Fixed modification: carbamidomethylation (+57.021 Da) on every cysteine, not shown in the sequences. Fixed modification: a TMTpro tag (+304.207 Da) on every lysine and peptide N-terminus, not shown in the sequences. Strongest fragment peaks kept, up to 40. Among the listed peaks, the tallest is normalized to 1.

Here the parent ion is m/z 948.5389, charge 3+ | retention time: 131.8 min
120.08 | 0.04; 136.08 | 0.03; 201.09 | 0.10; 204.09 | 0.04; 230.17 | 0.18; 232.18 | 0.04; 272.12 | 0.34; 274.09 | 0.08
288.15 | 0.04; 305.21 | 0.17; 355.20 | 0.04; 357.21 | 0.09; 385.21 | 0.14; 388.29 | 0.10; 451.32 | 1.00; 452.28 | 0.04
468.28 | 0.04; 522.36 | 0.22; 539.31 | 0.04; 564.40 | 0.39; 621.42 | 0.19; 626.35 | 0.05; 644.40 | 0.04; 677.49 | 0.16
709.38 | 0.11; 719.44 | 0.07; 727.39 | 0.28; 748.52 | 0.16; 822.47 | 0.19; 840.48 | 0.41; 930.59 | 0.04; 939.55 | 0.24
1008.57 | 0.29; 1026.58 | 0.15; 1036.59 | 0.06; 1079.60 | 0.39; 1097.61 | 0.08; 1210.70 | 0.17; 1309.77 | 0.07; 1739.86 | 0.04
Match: YASTIVSALVAAENLSDNVVAK
Confidence: 0.99
PTMs: only the fixed ones; Molecular formula: C114[13C]14H213N27[15N]4O40; Mass error: +0.4 ppm; Explained intensity: 73%; Backbone bonds with an ion: 14 of 21; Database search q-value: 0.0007; Source protein: HEAT repeat-containing protein 1 (Heatr1, G3X9B1); Neutral mass: 2842.595 Da
Labelled peaks: y1 (451.32); y2 (522.36); y3 (621.42); y7 (1036.59); b1 (468.28); b2 (539.31); b3 (626.35); b4 (727.39); b5 (840.48); b6 (939.55); b7 (1026.58); b8 (1097.61); b9 (1210.70); b10 (1309.77); b4-H2O (709.38); b5-H2O (822.47); b7-H2O (1008.57); b8-H2O (1079.60); internal AE (201.09); internal AAE (272.12); imm. Y (136.08); whole tag (305.21)

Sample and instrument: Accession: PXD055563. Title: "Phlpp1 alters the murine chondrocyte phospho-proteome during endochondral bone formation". Sampled organism(s): Mus musculus. Digestion enzyme: trypsin. The data come from Orbitrap Fusion Lumos.